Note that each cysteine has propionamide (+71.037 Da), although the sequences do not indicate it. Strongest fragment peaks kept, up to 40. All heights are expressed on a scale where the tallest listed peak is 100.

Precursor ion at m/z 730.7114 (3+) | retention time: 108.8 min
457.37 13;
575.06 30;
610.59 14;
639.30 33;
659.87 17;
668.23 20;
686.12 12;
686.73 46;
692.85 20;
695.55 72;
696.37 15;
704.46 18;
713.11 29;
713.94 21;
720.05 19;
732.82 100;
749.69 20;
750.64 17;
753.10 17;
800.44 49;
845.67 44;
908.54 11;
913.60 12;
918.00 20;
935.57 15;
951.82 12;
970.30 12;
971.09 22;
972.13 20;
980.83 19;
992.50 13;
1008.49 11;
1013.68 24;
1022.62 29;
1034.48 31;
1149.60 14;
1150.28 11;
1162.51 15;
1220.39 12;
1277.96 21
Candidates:
#1 IVNMNYEAVDAGINPDILTK	fairly confident
Modifications: none | Chemical formula: C96H156N24O32S | Theoretical neutral mass: 2189.1038 Da | Intensity explained: 35% | Taxon: Eubacterium maltosivorans | Neutral mass: 2189.112 Da | Residues whose order the peaks leave open: I1-A8, A11-G12, P15-T19
Peak identities: 686.73 = y6, 800.44 = y7, 913.60 = y8, 935.57 = b8, 1034.48 = b9, 1149.60 = b10, 575.06 = b10++, 639.30 = b12++, 753.10 = b14++, 1022.62 = b19++, 980.83 = y18-H2O++, 1013.68 = b19-H2O++, 457.37 = y8++ or y4-NH3

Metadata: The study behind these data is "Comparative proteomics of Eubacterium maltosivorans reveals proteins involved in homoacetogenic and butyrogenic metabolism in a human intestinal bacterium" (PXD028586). This sample is of Eubacterium maltosivorans origin. Recorded for this sample: material: cells; time: late exponential phase. The proteins were cleaved with trypsin. Peptides were fragmented with CID and the spectra were recorded on LTQ Orbitrap. Expect fragment mass errors of up to 0.5 m/z.